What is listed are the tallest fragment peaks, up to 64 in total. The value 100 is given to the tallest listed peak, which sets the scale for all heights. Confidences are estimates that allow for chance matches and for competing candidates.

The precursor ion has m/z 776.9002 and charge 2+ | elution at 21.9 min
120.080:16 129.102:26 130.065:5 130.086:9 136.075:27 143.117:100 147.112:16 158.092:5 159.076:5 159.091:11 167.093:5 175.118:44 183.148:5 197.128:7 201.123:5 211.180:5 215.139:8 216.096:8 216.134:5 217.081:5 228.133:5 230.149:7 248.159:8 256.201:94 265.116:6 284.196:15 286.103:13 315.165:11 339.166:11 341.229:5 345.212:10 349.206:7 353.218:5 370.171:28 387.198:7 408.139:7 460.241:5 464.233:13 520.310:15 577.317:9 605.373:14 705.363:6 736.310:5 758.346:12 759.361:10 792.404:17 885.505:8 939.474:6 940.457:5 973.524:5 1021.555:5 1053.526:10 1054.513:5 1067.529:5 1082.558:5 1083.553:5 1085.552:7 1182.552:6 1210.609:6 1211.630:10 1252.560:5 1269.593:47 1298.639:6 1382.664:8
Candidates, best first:
- (cam)-LLSENFSQLDTTK (moderate, 70%)
What each peak is: 120.080 is immonium F | 129.102 is y1-H2O | 130.086 is y1-NH3 | 143.117 is a1 | 147.112 is y1 | 201.123 is int. LS | 216.096 is int. SQ | 217.081 is int. SE | 230.149 is y2-H2O | 248.159 is y2 | 256.201 is a2 | 284.196 is b2 | 349.206 is y3 | 353.218 is b3-H2O | 464.233 is y4 | 577.317 is y5 | 792.404 is y7 | 939.474 is y8 | 1053.526 is y9 | 1182.552 is y10 | 1252.560 is y11-NH3 | 1269.593 is y11 | 1382.664 is y12

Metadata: organism=Arabidopsis thaliana. Recorded for this sample: material: anthers; time: flower stage 12-15; extract: immunoprecipitate. Digestion was done with trypsin. The peptide ions were fragmented by HCD; the mass spectrometer was LTQ.